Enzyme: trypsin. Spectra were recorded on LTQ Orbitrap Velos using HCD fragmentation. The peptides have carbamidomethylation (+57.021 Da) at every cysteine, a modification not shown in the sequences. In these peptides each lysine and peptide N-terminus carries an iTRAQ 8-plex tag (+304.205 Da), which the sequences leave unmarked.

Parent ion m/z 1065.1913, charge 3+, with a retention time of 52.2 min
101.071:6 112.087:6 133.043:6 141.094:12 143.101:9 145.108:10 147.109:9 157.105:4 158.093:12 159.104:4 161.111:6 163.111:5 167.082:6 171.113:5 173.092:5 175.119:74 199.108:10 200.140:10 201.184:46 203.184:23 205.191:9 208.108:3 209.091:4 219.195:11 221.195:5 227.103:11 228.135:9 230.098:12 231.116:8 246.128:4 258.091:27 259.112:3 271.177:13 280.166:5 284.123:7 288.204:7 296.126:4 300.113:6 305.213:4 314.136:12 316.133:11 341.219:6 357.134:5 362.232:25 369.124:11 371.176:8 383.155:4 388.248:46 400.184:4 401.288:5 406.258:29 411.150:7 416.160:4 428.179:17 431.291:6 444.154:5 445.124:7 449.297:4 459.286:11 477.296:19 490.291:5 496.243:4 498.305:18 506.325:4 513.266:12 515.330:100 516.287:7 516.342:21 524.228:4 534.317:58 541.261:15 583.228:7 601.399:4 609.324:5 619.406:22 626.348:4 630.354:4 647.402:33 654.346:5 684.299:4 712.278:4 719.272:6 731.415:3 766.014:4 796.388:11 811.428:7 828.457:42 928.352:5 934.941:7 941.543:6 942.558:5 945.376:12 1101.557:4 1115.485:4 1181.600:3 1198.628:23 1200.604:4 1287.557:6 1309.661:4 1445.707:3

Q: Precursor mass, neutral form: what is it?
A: M = (m/z − 1.00728) × 3 = 3192.552 Da.

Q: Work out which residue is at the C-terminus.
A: R (arginine).

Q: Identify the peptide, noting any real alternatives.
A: TAGLPEGCRETDFEQPCLPTDNLLR (confident)

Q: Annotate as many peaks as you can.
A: 175.119 is y1 | 288.204 is y2 | 401.288 is y3 | 515.330 is y4 | 630.354 is y5 | 731.415 is y6 | 828.457 is y7 | 941.543 is y8 | 1101.557 is y9 | 1198.628 is y10 | 406.258 is b1 | 477.296 is b2 | 534.317 is b3 | 647.402 is b4 | 796.388 is b12^2 | 157.105 is y1-H2O | 158.093 is y1-NH3 | 271.177 is y2-NH3 | 498.305 is y4-NH3 | 811.428 is y7-NH3 | 1181.600 is y10-NH3 | 1309.661 is y11-NH3 | 459.286 is b2-H2O | 449.297 is a2 | 506.325 is a3 | 619.406 is a4 | 171.113 is int GL | 199.108 is int PT | 200.140 is int NL-CO | 209.091 is int PE-H2O | 227.103 is int PE | 228.135 is int NL | 230.098 is int PC-CO | 258.091 is int PC | 284.123 is int PEG | 296.126 is int PTD-H2O | 314.136 is int PTD | 341.219 is int NLL | 371.176 is int PCL | 428.179 is int PTDN | 444.154 is int PEGC | 541.261 is int PTDNL | 654.346 is int PTDNLL | 684.299 is int PCLPTD | 101.071 is Imm-Q | 112.087 is Imm-R-NH3 | 133.043 is Imm-C(cam) | 305.213 is whole tag | 516.342 is y4 M+1 | 942.558 is y8 M+1

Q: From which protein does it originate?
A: Ubiquitin carboxyl-terminal hydrolase 10 (Usp10, Q3KR59, Rattus norvegicus), residues 236 to 260.

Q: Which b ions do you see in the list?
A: b1, b2, b3, b4 and b12.

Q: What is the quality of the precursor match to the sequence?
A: Expected m/z 1065.1902; deviation +1.1 ppm.

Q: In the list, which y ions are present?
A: y1, y2, y3, y4, y5, y6, y7, y8, y9 and y10.